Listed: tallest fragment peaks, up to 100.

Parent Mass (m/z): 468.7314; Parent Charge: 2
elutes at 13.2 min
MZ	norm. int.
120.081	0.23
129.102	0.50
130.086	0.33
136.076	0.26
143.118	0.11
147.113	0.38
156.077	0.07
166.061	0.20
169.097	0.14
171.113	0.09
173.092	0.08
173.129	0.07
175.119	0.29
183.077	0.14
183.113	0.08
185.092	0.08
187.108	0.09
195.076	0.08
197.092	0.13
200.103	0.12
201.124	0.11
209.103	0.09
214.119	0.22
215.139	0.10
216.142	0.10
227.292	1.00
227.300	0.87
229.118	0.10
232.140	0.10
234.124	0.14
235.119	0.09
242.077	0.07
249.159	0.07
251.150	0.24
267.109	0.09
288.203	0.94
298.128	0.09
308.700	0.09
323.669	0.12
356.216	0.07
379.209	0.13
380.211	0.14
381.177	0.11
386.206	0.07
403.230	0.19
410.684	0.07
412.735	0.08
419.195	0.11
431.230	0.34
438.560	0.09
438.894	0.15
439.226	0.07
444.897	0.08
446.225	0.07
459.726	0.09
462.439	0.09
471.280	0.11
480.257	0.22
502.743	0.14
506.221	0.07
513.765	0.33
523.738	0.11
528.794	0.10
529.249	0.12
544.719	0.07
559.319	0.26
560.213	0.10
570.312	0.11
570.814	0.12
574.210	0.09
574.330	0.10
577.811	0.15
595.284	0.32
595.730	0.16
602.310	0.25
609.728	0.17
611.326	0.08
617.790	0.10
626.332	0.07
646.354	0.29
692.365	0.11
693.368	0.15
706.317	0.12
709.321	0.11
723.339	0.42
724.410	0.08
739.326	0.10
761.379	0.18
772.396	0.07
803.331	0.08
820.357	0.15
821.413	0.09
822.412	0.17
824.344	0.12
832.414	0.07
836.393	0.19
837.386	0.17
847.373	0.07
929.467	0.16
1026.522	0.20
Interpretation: VNQDTFGR 99%
Modifications: none
Elemental formula: C39H61N13O14
Monoisotopic mass: 935.4461 Da
Precursor mass error: +2.3 ppm
Bonds covered: 7 of 7
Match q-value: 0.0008
Termini: one end was not made by the enzyme
Residues the ladder does not order: none
Fragment matches:
imm. F 120.081
y1 175.119
b2-NH3 197.092
b2 214.119
y2 232.140
y3 379.209
y7-NH3^2 410.684
y7^2 419.195
p-H2O^2 459.726
y4 480.257
y5 595.284
y6-NH3 706.317
y6 723.339
y7-NH3 820.357
y7 837.386

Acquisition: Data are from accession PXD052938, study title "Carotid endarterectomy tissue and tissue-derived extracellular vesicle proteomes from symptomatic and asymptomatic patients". The sample was prepared from Homo sapiens. Protein digestion was performed with trypsin. The spectra come from Orbitrap Exploris 480, and fragmentation was by HCD.